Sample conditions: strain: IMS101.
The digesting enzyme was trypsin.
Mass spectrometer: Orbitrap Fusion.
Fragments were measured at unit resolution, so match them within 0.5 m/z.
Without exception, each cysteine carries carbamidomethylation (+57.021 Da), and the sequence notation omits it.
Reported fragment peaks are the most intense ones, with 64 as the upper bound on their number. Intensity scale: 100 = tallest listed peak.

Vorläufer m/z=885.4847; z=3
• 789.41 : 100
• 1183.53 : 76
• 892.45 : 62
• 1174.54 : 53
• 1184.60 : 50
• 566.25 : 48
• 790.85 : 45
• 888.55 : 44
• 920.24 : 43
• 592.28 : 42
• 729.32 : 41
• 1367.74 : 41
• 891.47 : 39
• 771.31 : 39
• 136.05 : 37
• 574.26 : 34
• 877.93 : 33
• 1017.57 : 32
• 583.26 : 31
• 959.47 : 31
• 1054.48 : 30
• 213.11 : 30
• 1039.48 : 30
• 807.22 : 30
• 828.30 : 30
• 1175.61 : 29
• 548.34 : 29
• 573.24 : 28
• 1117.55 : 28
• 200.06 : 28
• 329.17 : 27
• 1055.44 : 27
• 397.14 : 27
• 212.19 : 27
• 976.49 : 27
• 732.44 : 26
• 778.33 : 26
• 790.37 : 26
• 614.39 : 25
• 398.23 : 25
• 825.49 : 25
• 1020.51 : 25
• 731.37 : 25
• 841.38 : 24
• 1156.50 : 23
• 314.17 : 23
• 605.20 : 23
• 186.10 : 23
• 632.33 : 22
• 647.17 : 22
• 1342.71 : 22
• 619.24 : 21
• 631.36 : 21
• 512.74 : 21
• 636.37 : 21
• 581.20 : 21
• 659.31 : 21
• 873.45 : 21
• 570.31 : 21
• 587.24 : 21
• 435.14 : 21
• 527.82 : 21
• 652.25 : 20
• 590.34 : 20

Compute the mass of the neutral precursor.
Evaluating 3 × (m/z − 1.00728) gives 2653.432 Da.

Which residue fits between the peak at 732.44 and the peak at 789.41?
The difference is 56.97, which corresponds to glycine (G), residue mass 57.02.

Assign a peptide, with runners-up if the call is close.
ITHTLPDLYELAIGGTAVGTGLNTVK [very high]

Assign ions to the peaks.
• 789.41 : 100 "y8"
• 1183.53 : 76 "b10"
• 892.45 : 62 "none"
• 1174.54 : 53 "y13"
• 1184.60 : 50 "b10 13C"
• 566.25 : 48 "b5"
• 790.85 : 45 "none"
• 888.55 : 44 "y9"
• 920.24 : 43 "none"
• 592.28 : 42 "b10²⁺"
• 729.32 : 41 "none"
• 1367.74 : 41 "b12"
• 891.47 : 39 "b8"
• 771.31 : 39 "none"
• 136.05 : 37 "immonium Y"
• 574.26 : 34 "y5"
• 877.93 : 33 "none"
• 1017.57 : 32 "none"
• 583.26 : 31 "none"
• 959.47 : 31 "y10"
• 1054.48 : 30 "b9"
• 213.11 : 30 "none"
• 1039.48 : 30 "none"
• 807.22 : 30 "none"
• 828.30 : 30 "none"
• 1175.61 : 29 "y13 13C"
• 548.34 : 29 "b5-H2O"
• 573.24 : 28 "none"
• 1117.55 : 28 "y12"
• 200.06 : 28 "none"
• 329.17 : 27 "y3-H2O"
• 1055.44 : 27 "none"
• 397.14 : 27 "none"
• 212.19 : 27 "none"
• 976.49 : 27 "none"
• 732.44 : 26 "y7"
• 778.33 : 26 "b7"
• 790.37 : 26 "y8 13C"
• 614.39 : 25 "none"
• 398.23 : 25 "none"
• 825.49 : 25 "none"
• 1020.51 : 25 "none"
• 731.37 : 25 "none"
• 841.38 : 24 "none"
• 1156.50 : 23 "none"
• 314.17 : 23 "none"
• 605.20 : 23 "none"
• 186.10 : 23 "none"
• 632.33 : 22 "none"
• 647.17 : 22 "none"
• 1342.71 : 22 "none"
• 619.24 : 21 "none"
• 631.36 : 21 "y6"
• 512.74 : 21 "none"
• 636.37 : 21 "none"
• 581.20 : 21 "none"
• 659.31 : 21 "none"
• 873.45 : 21 "b8-H2O or y18-H2O²⁺"
• 570.31 : 21 "none"
• 587.24 : 21 "none"
• 435.14 : 21 "b4-H2O"
• 527.82 : 21 "b9²⁺"
• 652.25 : 20 "none"
• 590.34 : 20 "none"

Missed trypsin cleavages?
None were missed.

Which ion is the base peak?
What appears at m/z 789.41 is y8, namely the last 8 residues (GTGLNTVK), charge 1+.

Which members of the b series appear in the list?
b5, b7, b8, b9, b10 and b12.

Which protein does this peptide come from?
Fumarate hydratase class II (fumC, Q116C7), residues 220 to 245.